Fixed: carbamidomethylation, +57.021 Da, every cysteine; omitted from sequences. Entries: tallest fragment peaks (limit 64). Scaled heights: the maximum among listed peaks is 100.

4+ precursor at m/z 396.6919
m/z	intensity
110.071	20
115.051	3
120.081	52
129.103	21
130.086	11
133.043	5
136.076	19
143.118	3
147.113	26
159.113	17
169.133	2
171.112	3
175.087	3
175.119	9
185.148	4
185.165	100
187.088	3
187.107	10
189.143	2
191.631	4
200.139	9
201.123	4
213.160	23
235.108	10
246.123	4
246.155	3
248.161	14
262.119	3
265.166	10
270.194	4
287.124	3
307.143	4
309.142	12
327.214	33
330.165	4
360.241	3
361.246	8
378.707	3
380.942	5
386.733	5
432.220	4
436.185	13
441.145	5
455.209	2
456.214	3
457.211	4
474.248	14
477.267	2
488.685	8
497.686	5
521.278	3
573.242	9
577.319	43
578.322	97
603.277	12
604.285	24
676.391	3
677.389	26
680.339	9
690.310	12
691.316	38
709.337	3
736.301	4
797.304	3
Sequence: RLGM[Oxidation]FNIYHCEK - 0.99
PTMs: oxidation on M4; Formula: C69H106N20O19S2; Share of listed intensity explained: 31%; Cleavages seen: 7 of 11
What each peak is: 110.071: Imm-H, 120.081: Imm-F, 129.103: y1-H2O+, 130.086: y1-NH3+, 133.043: Imm-C(cam), 136.076: Imm-Y, 147.113: y1+, 270.194: b2+, 287.124: y4++, 327.214: b3+, 436.185: y3+, 474.248: b4+, 573.242: y4+, 604.285: b5-NH3+, 736.301: y5+

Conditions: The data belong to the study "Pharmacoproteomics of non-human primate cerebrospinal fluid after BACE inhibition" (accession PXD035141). The sample analysed here came from Macaca mulatta. Sample details: material: cerebrospinal fluid. The digestion used trypsin. Fragmentation by HCD; spectra measured on Q Exactive.